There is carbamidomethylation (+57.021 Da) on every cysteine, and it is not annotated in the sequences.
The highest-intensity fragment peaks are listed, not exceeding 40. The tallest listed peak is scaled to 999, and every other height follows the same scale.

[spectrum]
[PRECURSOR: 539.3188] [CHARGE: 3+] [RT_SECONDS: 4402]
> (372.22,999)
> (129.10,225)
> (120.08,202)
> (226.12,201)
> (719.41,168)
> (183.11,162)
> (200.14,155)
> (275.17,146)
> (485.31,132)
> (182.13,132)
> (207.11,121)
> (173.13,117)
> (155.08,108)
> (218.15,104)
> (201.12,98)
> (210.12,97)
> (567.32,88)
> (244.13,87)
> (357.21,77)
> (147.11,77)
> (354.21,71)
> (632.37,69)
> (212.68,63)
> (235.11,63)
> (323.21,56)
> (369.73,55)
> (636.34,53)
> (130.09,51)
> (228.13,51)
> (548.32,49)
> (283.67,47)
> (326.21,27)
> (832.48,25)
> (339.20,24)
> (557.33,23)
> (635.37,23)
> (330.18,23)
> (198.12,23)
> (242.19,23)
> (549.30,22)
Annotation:
ion	m/z
y1 +K	147.11
y2 +A	218.15
y3 +G	275.17
y4 +P	372.22
y5 +L	485.31
y6 +F	632.37
y7 +S	719.41
y8 +L	832.48
b2 +QV	228.13
y1-H2O	129.10
y1-NH3	130.09
y2-NH3	201.12
y4-H2O	354.21
b2-H2O	210.12
b3-H2O	323.21
b5-NH3	567.32
b5-H2O²⁺	283.67
a2	200.14
int. PG	155.08
int. SF-CO	207.11
int. PGA	226.12
int. SF	235.11
int. LK	242.19
int. KD	244.13
int. LPGA	339.20
int. LKD	357.21
immonium F	120.08
Putative peptide: QVLKDISLSFLPGAK
How sure: 99%
PTMs: none
Chemical formula: C75H126N18O21
Precursor error: +0.0 ppm
Observed mass: 1614.935 Da
Order not fixed by the main ion series: Q1-V2, L3-S7

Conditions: Species of origin: Hyphomicrobium sp. MC8b. Sample conditions: strain: MC8b; material: cells; medium: mineral minimal medium; time: exponential phase; genome: PRJEB40967. Peptides were produced with trypsin as the protease. Note that the instrument was Q Exactive HF.